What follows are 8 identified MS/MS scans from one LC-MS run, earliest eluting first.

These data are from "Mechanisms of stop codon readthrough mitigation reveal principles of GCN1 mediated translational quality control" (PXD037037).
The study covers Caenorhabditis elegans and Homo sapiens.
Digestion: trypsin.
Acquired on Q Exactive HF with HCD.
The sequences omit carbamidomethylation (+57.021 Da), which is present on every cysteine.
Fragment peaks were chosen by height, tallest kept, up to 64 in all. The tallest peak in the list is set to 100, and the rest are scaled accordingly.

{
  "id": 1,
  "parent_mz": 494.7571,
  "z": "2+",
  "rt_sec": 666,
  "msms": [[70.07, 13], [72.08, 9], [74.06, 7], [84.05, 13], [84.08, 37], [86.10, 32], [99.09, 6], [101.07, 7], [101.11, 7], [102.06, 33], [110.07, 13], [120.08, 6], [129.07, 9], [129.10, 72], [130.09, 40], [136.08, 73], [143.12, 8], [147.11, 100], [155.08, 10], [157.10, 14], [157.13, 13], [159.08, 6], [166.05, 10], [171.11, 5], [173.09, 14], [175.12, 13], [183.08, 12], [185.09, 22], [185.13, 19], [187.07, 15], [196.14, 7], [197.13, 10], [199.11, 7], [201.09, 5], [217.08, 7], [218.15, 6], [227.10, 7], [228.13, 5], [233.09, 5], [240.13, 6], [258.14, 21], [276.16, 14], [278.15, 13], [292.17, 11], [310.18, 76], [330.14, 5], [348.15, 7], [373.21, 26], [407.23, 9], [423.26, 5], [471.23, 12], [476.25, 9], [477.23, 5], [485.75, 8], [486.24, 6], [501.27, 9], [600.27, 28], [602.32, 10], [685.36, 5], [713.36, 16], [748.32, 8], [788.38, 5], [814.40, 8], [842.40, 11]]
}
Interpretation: QRADELEK 95%
Modified residues: none
Formula: C40H69N13O16
Backbone bonds with an ion: 4 of 7
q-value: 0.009
Marked peaks: [(84.05, "immonium E-18"), (84.08, "immonium K-17"), (86.10, "immonium L/I"), (101.07, "a1"), (101.11, "immonium K"), (102.06, "immonium E"), (129.10, "y1-18"), (130.09, "y1-17"), (147.11, "y1"), (258.14, "y2-18"), (276.16, "y2"), (471.23, "b4"), (485.75, "p-18(2+)"), (486.24, "p-17(2+)"), (600.27, "b5"), (685.36, "a6"), (713.36, "b6"), (842.40, "b7")]

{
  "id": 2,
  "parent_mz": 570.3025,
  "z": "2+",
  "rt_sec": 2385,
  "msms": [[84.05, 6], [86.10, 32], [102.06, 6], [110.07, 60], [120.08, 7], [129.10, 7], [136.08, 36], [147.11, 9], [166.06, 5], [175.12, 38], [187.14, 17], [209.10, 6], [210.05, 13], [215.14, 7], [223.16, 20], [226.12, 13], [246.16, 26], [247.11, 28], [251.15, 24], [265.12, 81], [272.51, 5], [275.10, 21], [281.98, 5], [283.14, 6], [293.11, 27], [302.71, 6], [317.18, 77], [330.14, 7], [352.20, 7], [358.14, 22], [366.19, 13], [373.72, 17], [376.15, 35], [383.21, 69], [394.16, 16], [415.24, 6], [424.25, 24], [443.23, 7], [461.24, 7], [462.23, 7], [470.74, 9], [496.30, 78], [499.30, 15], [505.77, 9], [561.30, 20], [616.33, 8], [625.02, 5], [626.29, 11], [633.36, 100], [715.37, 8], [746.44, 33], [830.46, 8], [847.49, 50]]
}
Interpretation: EYTIHIHAR 99%
Modified residues: none
Formula: C51H78N16O14
Backbone bonds with an ion: 8 of 8
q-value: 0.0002
Marked peaks: [(84.05, "immonium E-18"), (86.10, "immonium L/I"), (102.06, "a1"), (110.07, "immonium H"), (136.08, "immonium Y"), (175.12, "y1"), (187.14, "int. TI-28"), (209.10, "int. HA"), (215.14, "int. TI"), (223.16, "int. IH-28"), (246.16, "y2"), (251.15, "int. IH"), (265.12, "a2"), (275.10, "b2-18"), (293.11, "b2"), (317.18, "y5(2+)"), (352.20, "int. TIH"), (366.19, "y3-17"), (373.72, "y6(2+)"), (376.15, "b3-18"), (383.21, "y3"), (394.16, "b3"), (415.24, "y7-18(2+)"), (424.25, "y7(2+)"), (496.30, "y4"), (505.77, "y8(2+)"), (561.30, "p-18(2+)"), (616.33, "y5-17"), (626.29, "b5-18"), (633.36, "y5"), (746.44, "y6"), (830.46, "y7-17"), (847.49, "y7")]

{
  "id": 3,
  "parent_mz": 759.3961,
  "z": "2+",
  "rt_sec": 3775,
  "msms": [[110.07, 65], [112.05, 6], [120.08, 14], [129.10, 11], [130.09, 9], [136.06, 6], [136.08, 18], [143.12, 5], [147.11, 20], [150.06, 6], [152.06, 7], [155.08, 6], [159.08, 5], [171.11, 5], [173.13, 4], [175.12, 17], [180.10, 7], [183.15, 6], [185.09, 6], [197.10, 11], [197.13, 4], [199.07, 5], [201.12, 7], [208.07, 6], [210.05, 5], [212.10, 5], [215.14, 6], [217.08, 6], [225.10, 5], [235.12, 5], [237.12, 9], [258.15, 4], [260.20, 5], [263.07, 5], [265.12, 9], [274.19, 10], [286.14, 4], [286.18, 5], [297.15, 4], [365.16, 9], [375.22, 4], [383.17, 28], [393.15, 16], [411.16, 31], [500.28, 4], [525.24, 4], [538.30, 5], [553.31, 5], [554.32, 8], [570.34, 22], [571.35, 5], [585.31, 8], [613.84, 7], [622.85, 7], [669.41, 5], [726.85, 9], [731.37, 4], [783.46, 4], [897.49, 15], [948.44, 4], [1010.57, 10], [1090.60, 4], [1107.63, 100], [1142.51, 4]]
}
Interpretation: DASHPLNNVPAGAVR 99%
Modified residues: none
Formula: C64H104N22O21
Backbone bonds with an ion: 9 of 14
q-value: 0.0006
Marked peaks: [(110.07, "immonium H"), (143.12, "int. AV-28"), (159.08, "a2"), (171.11, "int. AV"), (175.12, "y1"), (197.10, "int. SH-28"), (197.13, "int. VP"), (225.10, "int. SH"), (235.12, "int. HP"), (274.19, "y2"), (297.15, "int. PAGA"), (383.17, "a4"), (393.15, "b4-18"), (411.16, "b4"), (538.30, "int. PLNNV"), (553.31, "y6-17"), (554.32, "y11(2+)"), (570.34, "y6"), (622.85, "y12(2+)"), (669.41, "y7"), (783.46, "y8"), (897.49, "y9"), (948.44, "b9"), (1010.57, "y10"), (1090.60, "y11-17"), (1107.63, "y11")]

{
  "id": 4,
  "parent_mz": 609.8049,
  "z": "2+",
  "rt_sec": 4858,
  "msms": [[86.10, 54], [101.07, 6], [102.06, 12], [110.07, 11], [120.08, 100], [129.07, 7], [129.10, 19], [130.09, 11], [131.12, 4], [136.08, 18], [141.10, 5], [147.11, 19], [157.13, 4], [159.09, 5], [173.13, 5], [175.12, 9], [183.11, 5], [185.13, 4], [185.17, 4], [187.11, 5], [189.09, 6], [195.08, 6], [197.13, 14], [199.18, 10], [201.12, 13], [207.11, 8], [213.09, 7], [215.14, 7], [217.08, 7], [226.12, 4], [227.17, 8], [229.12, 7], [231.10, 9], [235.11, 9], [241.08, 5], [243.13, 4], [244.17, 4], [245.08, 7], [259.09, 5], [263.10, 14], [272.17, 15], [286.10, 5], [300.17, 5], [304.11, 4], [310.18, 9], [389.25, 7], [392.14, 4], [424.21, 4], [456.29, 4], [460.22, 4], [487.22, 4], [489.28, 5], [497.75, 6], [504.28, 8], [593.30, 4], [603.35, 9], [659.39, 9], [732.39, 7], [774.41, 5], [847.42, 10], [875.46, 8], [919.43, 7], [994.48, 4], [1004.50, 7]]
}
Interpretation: [Gln->pyro-Glu]-QIFDEVDNKK 99%
Modified residues: cyclisation to pyroglutamate on the N-terminus
Formula: C54H83N13O19
Backbone bonds with an ion: 7 of 9
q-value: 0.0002
Marked peaks: [(86.10, "immonium L/I"), (101.07, "immonium Q"), (102.06, "immonium E"), (120.08, "immonium F"), (129.10, "y1-18"), (130.09, "y1-17"), (147.11, "y1"), (197.13, "a2"), (201.12, "int. EV-28"), (207.11, "b2-18"), (229.12, "int. EV"), (235.11, "int. FD-28"), (245.08, "int. DE"), (263.10, "int. FD"), (389.25, "y3"), (424.21, "y7(2+)"), (487.22, "b4"), (497.75, "y8(2+)"), (504.28, "y4"), (603.35, "y5"), (732.39, "y6"), (847.42, "y7"), (994.48, "y8")]

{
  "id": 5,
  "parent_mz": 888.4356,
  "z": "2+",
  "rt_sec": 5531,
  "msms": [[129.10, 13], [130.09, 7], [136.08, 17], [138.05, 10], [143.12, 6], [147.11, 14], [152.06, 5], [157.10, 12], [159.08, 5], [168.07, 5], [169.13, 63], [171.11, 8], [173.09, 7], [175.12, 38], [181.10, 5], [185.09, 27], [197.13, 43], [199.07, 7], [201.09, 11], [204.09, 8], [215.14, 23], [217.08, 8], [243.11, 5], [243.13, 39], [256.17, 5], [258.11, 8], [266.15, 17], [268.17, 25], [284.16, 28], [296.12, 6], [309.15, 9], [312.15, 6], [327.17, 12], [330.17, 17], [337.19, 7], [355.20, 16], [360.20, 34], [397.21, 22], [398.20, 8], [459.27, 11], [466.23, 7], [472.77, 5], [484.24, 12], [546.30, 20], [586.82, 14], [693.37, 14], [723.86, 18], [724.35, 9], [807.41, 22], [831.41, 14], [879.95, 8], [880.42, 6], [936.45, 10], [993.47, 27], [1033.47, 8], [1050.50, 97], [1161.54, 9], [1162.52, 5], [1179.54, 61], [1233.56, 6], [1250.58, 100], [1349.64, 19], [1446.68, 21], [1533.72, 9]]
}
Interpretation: LESPVAEGGENFSVGQR 99%
Modified residues: none
Formula: C75H118N22O28
Backbone bonds with an ion: 14 of 16
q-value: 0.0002
Marked peaks: [(129.10, "int. VG-28"), (143.12, "int. VA-28"), (157.10, "int. VG"), (169.13, "int. PV-28"), (171.11, "int. VA"), (173.09, "int. AE-28"), (175.12, "y1"), (185.09, "int. SP"), (197.13, "int. PV"), (199.07, "int. ES-18"), (201.09, "int. AE"), (215.14, "a2"), (217.08, "int. ES"), (243.13, "b2"), (258.11, "int. AEG"), (266.15, "int. SPV-18"), (268.17, "int. PVA"), (284.16, "int. SPV"), (312.15, "b3-18"), (330.17, "b3"), (355.20, "int. SPVA"), (360.20, "y3"), (397.21, "int. PVAE"), (459.27, "y4"), (546.30, "y5"), (693.37, "y6"), (723.86, "y14(2+)"), (807.41, "y7"), (936.45, "y8"), (993.47, "y9"), (1033.47, "y10-17"), (1050.50, "y10"), (1161.54, "y11-18"), (1162.52, "y11-17"), (1179.54, "y11"), (1233.56, "y12-17"), (1250.58, "y12"), (1349.64, "y13"), (1533.72, "y15")]

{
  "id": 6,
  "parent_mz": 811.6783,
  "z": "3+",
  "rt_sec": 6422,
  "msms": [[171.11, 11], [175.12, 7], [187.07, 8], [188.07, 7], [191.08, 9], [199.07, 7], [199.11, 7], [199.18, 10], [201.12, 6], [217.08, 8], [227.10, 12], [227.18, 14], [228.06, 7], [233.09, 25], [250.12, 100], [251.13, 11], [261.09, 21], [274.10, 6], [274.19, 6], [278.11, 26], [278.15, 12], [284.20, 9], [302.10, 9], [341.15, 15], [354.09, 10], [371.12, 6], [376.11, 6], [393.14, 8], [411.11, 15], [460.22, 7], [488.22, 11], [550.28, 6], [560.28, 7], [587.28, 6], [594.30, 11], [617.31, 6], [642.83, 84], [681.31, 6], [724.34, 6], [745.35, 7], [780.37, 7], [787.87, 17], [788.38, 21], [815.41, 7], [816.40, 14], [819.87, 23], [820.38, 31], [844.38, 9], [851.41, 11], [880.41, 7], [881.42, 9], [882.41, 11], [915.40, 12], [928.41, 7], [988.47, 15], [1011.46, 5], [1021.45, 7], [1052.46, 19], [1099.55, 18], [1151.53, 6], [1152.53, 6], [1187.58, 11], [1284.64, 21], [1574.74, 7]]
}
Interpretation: NYDGESEPENFVHAYM[Oxidation]QQMK 85%; else other 15%
Modified residues: oxidation on M16
Formula: C104H149N27O37S2
Backbone bonds with an ion: 9 of 19
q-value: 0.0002
Marked peaks: [(250.12, "a2"), (261.09, "b2-17"), (274.10, "int. GES"), (278.11, "b2"), (278.15, "y2"), (302.10, "int. DGE"), (341.15, "int. PEN"), (376.11, "b3-17"), (393.14, "b3"), (488.22, "int. PENF"), (587.28, "int. PENFV"), (617.31, "y5-64"), (681.31, "y5"), (724.34, "int. PENFVH"), (780.37, "y6-64"), (787.87, "y13-64(2+)"), (788.38, "y13-64(2+)+i"), (819.87, "y13(2+)"), (820.38, "y13(2+)+i"), (844.38, "y6"), (851.41, "y7-64"), (915.40, "y7"), (988.47, "y8-64"), (1052.46, "y8"), (1151.53, "y9"), (1152.53, "y9+i"), (1574.74, "y13-64")]

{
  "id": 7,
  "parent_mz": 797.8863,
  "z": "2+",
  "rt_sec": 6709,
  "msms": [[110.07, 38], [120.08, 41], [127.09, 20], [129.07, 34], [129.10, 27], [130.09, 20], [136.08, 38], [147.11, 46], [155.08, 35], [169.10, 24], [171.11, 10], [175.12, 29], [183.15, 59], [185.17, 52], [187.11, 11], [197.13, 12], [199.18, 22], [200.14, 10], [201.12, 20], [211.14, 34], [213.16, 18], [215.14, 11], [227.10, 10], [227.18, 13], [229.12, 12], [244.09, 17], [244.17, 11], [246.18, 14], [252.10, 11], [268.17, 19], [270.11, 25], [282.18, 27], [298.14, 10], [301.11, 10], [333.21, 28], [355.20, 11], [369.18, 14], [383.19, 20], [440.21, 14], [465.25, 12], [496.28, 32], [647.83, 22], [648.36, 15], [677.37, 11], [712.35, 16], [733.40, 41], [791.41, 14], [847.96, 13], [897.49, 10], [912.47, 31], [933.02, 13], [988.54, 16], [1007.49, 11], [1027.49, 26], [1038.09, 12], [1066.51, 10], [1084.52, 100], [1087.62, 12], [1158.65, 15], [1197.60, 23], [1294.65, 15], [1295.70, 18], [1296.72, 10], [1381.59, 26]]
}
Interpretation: GADGPLGDLSSEYSVK 99%
Modified residues: none
Formula: C68H107N17O27
Backbone bonds with an ion: 11 of 15
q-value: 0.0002
Marked peaks: [(129.07, "b2"), (129.10, "y1-18"), (130.09, "y1-17"), (136.08, "immonium Y"), (147.11, "y1"), (246.18, "y2"), (268.17, "int. GPL"), (270.11, "int. DGP"), (301.11, "b4"), (333.21, "y3"), (383.19, "int. DGPL"), (496.28, "y4"), (647.83, "y12(2+)"), (712.35, "y6"), (912.47, "y8"), (1027.49, "y9"), (1066.51, "y10-18"), (1084.52, "y10"), (1197.60, "y11"), (1294.65, "y12")]

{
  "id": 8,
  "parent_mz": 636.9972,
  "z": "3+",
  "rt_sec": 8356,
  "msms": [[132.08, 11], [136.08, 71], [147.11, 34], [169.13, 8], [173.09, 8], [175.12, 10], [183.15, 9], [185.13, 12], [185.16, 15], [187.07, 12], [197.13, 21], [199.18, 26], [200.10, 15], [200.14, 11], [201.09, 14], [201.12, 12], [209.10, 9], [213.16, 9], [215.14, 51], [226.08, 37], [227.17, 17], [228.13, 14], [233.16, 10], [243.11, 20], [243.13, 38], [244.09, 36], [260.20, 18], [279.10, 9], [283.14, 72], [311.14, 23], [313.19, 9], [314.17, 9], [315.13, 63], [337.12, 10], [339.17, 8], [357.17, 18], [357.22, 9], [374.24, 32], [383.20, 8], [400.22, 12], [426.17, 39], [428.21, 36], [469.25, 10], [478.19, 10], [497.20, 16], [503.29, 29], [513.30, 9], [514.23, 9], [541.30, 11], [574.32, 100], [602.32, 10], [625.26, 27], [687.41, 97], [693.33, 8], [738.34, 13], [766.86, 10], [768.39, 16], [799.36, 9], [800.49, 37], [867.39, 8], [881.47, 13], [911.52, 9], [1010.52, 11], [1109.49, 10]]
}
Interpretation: FYDAQLENQLIAENLK 99%
Modified residues: none
Formula: C86H133N21O28
Backbone bonds with an ion: 13 of 15
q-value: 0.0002
Marked peaks: [(136.08, "immonium Y"), (147.11, "y1"), (173.09, "int. AE-28"), (185.13, "int. IA"), (187.07, "int. DA"), (199.18, "int. LI-28"), (200.10, "int. AQ"), (200.14, "int. NL-28"), (201.09, "int. AE"), (215.14, "int. LE-28"), (226.08, "int. EN-18"), (227.17, "int. LI"), (228.13, "int. NL"), (243.11, "int. NQ"), (243.13, "int. LE"), (244.09, "int. EN"), (260.20, "y2"), (279.10, "int. YD"), (283.14, "a2"), (311.14, "b2"), (313.19, "int. AQL"), (314.17, "int. IAE"), (315.13, "int. DAQ"), (357.22, "y3-17"), (374.24, "y3"), (426.17, "b3"), (428.21, "int. DAQL"), (478.19, "int. YDAQ"), (497.20, "b4"), (503.29, "y4"), (574.32, "y5"), (625.26, "b5"), (687.41, "y6"), (738.34, "b6"), (800.49, "y7"), (867.39, "b7"), (911.52, "y8-17"), (1109.49, "b9")]